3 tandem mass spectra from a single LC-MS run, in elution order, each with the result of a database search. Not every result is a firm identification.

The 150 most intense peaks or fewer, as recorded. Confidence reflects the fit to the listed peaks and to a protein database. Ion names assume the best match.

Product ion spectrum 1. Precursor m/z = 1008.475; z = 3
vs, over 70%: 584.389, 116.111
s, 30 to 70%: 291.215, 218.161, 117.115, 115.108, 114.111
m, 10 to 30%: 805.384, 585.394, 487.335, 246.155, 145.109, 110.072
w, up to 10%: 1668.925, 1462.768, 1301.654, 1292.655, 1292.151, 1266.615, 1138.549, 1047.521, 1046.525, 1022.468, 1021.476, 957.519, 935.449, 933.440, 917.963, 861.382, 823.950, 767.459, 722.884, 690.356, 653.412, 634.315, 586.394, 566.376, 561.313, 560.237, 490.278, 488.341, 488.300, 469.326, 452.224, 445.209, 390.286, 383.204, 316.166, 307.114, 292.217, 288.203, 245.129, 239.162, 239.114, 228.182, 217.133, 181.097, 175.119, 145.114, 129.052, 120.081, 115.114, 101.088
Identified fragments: [(291.215, "y1 +K(+144.10)"), (390.286, "y2 +V"), (487.335, "y3 +P"), (584.389, "y4 +P"), (246.155, "b1 +(+144.10)-T"), (490.278, "b3 +PF"), (561.313, "b4 +A"), (690.356, "b5 +E"), (805.384, "b6 +D"), (933.440, "b7 +Q"), (1046.525, "b8 +L"), (469.326, "y3-H2O"), (566.376, "y4-H2O"), (653.412, "y5-H3PO4"), (767.459, "y6-H3PO4"), (1266.615, "b10-H3PO4"), (917.963, "b15-H3PO4++"), (218.161, "a1"), (217.133, "PF-CO internal"), (245.129, "PF internal"), (316.166, "PFA internal"), (383.204, "PER internal"), (445.209, "PFAE internal"), (560.237, "PFAED internal"), (110.072, "immonium H"), (120.081, "immonium F"), (145.109, "cleaved tag"), (114.111, "reporter"), (115.108, "reporter"), (115.114, "reporter"), (116.111, "reporter"), (117.115, "reporter"), (292.217, "y1 isotope"), (488.341, "y3 isotope"), (585.394, "y4 isotope"), (586.394, "y4 2nd isotope"), (1047.521, "b8 isotope")]
Ranking:
- (+144.10)-TPFAEDQLHT(+79.97)VPERSPENS(+79.97)PPVK(+144.10) (fair, 70%)
- (+144.10)-TPFAEDQLHTVPERS(+79.97)PENS(+79.97)PPVK(+144.10) (speculative, 25%)
Too few site-determining ions to place the modification firmly.
Precursor neutral mass: 3022.403 Da

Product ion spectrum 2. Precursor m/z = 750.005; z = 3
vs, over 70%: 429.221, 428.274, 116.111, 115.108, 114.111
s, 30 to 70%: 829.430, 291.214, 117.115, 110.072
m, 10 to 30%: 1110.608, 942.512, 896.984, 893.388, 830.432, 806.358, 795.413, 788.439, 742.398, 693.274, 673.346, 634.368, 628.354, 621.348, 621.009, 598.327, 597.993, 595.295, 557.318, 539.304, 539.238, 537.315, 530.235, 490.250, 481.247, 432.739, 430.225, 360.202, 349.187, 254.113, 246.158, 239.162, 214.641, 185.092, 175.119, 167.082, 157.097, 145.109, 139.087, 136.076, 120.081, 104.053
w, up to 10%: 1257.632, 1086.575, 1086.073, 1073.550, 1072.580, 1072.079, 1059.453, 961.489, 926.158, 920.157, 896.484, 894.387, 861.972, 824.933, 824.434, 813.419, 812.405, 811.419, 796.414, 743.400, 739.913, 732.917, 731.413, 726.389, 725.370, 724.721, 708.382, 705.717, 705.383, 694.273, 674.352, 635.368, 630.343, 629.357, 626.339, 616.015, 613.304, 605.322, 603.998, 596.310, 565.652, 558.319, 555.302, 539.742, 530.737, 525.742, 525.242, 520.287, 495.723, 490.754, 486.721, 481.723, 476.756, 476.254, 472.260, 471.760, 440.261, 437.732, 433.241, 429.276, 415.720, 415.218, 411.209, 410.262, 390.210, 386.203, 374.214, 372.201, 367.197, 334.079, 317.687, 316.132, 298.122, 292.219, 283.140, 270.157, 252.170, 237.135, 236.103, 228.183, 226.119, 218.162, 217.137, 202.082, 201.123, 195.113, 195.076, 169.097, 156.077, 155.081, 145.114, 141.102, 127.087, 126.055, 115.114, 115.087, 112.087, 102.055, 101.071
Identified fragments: [(291.214, "y1 +K(+144.10)"), (428.274, "y2 +H"), (214.641, "y2++"), (557.318, "y3 +E"), (628.354, "y4 +A"), (742.398, "y5 +N"), (829.430, "y6 +S"), (415.218, "y6++"), (942.512, "y7 +L"), (471.760, "y7++"), (1073.550, "y8 +M"), (1257.632, "y10 +PS"), (246.158, "b1 +(+144.10)-T"), (360.202, "b2 +N"), (410.262, "y2-H2O"), (539.304, "y3-H2O"), (270.157, "y3-H2O++"), (725.370, "y5-NH3"), (811.419, "y6-H2O"), (812.405, "y6-NH3"), (429.221, "b3-H3PO4"), (613.304, "b5-H3PO4"), (693.274, "b5-H2O"), (726.389, "b6-H3PO4"), (806.358, "b6-H2O"), (893.388, "b7-H3PO4"), (218.162, "a1"), (157.097, "PS-CO internal"), (167.082, "PS-H2O internal"), (185.092, "PS internal"), (201.123, "SI internal"), (202.082, "SN internal"), (298.122, "PSM-H2O internal"), (316.132, "PSM internal"), (386.203, "LSNA internal"), (102.055, "immonium E"), (104.053, "immonium M"), (110.072, "immonium H"), (145.109, "cleaved tag"), (114.111, "reporter"), (115.108, "reporter"), (115.114, "reporter"), (116.111, "reporter"), (117.115, "reporter"), (292.219, "y1 isotope"), (415.720, "y6++ isotope"), (429.276, "y2 isotope"), (430.225, "b3-H3PO4 isotope"), (472.260, "y7++ isotope"), (558.319, "y3 isotope"), (629.357, "y4 isotope"), (694.273, "b5-H2O isotope"), (743.400, "y5 isotope"), (830.432, "y6 isotope"), (894.387, "b7-H3PO4 isotope")]
Ranking:
- (+144.10)-TNS(+79.97)PSIS(+79.97)PSMLSNAEHK(+144.10) (tentative, 55%)
- (+144.10)-TNS(+79.97)PSISPS(+79.97)MLSNAEHK(+144.10) (tentative, 40%)
Too few site-determining ions to place the modification firmly.
Precursor neutral mass: 2246.993 Da

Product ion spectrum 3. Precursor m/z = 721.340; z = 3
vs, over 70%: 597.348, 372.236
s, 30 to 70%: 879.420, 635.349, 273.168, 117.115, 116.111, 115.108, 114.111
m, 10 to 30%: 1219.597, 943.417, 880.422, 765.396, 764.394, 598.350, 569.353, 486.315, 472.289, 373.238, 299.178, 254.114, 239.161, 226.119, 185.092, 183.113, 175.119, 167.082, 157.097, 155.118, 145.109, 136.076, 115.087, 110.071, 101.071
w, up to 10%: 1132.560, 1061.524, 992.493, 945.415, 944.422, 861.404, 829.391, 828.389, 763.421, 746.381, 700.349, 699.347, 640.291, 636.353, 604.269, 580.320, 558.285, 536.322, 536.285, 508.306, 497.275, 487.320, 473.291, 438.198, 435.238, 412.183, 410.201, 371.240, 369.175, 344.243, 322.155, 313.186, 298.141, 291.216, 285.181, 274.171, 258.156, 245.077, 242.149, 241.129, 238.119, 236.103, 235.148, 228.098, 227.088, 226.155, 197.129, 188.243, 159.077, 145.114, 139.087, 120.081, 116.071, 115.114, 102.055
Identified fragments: [(175.119, "y1 +R"), (322.155, "y2 +M(+15.99)"), (435.238, "y3 +L"), (536.285, "y4 +T"), (699.347, "y5 +Y"), (828.389, "y6 +E"), (943.417, "y7 +D"), (273.168, "b1 +(+144.10)-Q"), (372.236, "b2 +V"), (597.348, "b4 +PQ"), (861.404, "b6 +PS(+79.97)"), (1219.597, "b10"), (258.156, "y2-CH4SO"), (371.240, "y3-CH4SO"), (472.289, "y4-CH4SO"), (635.349, "y5-CH4SO"), (764.394, "y6-CH4SO"), (879.420, "y7-CH4SO"), (580.320, "b4-NH3"), (763.421, "b6-H3PO4"), (344.243, "a2"), (569.353, "a4"), (159.077, "SA internal"), (197.129, "VP internal"), (226.119, "PQ internal"), (245.077, "DE internal"), (101.071, "immonium Q"), (102.055, "immonium E"), (136.076, "immonium Y"), (145.109, "cleaved tag"), (114.111, "reporter"), (115.108, "reporter"), (115.114, "reporter"), (116.111, "reporter"), (117.115, "reporter"), (274.171, "b1 isotope"), (373.238, "b2 isotope"), (473.291, "y4-CH4SO isotope"), (598.350, "b4 isotope"), (636.353, "y5-CH4SO isotope"), (700.349, "y5 isotope"), (765.396, "y6-CH4SO isotope"), (829.391, "y6 isotope"), (880.422, "y7-CH4SO isotope"), (944.422, "y7 isotope")]
Ranking:
- (+144.10)-QVPQPS(+79.97)SASLDEYTLM(+15.99)R (tentative, 55%)
- (+144.10)-QVPQPSSAS(+79.97)LDEYTLM(+15.99)R (speculative, 20%)
- (+144.10)-QVPQPSS(+79.97)ASLDEYTLM(+15.99)R (speculative, 20%)
Too few site-determining ions to place the modification firmly.
Precursor neutral mass: 2160.998 Da

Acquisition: The sample derives from Mus musculus. Experimental condition: material: primary astrocytes; extract: singly phosphorylated peptides; fraction: 2. The protease here was trypsin. Spectrometer: Q Exactive.